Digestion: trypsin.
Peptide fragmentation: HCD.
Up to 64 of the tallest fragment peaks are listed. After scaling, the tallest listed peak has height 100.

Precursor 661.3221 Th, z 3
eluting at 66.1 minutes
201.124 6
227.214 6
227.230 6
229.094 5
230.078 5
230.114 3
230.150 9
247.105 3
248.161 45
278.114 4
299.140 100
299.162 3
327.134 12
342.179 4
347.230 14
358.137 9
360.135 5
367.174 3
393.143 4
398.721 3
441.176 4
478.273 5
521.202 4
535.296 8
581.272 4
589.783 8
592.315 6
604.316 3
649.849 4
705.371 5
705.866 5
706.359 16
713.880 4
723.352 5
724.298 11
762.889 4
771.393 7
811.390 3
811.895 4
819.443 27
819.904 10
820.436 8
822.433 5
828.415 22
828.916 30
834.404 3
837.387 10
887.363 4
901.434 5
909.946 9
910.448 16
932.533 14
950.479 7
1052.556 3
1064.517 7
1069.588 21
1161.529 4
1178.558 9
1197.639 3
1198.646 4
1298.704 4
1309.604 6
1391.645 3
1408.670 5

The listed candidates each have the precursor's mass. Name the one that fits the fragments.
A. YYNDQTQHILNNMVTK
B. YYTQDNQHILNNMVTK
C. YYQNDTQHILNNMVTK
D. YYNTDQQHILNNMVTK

Answer: A

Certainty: 99%
Explained peaks: 201.12 internal VT; 229.09 internal NN; 230.08 internal ND; 230.11 internal QT; 230.15 y2-18; 248.16 y2; 278.11 internal YN; 299.14 a2; 327.13 b2; 342.18 internal LNN; 347.23 y3; 358.14 internal NDQ; 360.14 internal NNM; 367.17 internal TQH; 393.14 internal YND; 441.18 b3; 478.27 y4; 521.20 internal YNDQ; 535.30 y9(2+); 592.32 y5; 649.85 y11(2+); 705.37 y12-17(2+); 705.87 y12-17(2+) 13C; 706.36 y6; 713.88 y12(2+); 771.39 y13(2+); 819.44 y7; 819.90 y14-17(2+); 828.42 y14(2+); 828.92 y14(2+) 13C; 901.43 y15-17(2+); 909.95 y15(2+); 910.45 y15(2+) 13C; 932.53 y8; 1052.56 y9-17; 1069.59 y9; 1197.64 y10; 1198.65 y10 13C; 1298.70 y11